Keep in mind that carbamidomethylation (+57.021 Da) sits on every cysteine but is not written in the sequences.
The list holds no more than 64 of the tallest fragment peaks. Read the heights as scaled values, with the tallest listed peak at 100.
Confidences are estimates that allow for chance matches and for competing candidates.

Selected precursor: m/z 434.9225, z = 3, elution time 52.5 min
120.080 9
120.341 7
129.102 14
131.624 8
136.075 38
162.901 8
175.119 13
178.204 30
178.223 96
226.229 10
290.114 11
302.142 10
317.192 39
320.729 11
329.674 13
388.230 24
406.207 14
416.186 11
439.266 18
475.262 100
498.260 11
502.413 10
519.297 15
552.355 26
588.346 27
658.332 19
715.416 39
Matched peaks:
175.119  y1 +R
317.192  y3 +AA
388.230  y4 +A
475.262  y5 +S
588.346  y6 +L
439.266  b3 +K[GG]PV
552.355  b4 +I
715.416  b5 +Y
136.075  imm(Y)
Potential peptides: {"K[GG]PVIYLSAAAR": "secure, 99%"}
Modified residues: a diglycine remnant of ubiquitin on K1 | Precursor error: +0.1 ppm | Explained intensity: 51% | Measured neutral mass: 1301.746 Da | Order taken from the database: K1-V3

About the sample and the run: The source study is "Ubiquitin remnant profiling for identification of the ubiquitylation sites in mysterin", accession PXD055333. Origin (species): Homo sapiens. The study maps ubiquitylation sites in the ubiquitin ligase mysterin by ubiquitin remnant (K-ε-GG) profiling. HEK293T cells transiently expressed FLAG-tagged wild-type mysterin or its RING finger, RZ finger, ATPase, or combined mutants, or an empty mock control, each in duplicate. Sample conditions: strain: HEK293T; material: cells; extract: K-ε-GG ubiquitin remnant peptide enrichment. Protease used: trypsin. Fragmentation was carried out by HCD, with Orbitrap Fusion Lumos as the instrument.